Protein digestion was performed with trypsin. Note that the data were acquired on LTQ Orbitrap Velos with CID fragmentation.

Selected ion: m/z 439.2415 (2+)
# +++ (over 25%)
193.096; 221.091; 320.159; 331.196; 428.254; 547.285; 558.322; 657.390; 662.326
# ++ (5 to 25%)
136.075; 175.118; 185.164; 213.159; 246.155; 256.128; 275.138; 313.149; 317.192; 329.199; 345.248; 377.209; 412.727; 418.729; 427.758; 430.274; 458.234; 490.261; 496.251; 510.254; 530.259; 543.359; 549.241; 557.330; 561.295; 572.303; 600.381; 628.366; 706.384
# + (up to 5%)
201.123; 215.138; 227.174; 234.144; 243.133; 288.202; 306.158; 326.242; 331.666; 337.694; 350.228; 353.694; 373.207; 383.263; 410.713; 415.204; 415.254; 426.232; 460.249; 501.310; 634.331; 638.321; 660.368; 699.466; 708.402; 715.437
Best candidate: GYVNIPSK - high, 85%
Mods: none
Calculated monoisotopic mass: 876.4705 Da
Intensity explained: 50%
Bonds covered: 4 of 7
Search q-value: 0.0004
Measured neutral mass: 876.468 Da
Order not shown by the fragments: G1-Y2, N4-I5, S7-K8
Ions assigned:
ion	m/z
y2	234.144
y3	331.196
y5	558.322
y6	657.390
y6^2+	329.199
b2	221.091
b3	320.159
b5	547.285
b5-17	530.259
a2	193.096
internal-YVNI	490.261
imm. Y	136.075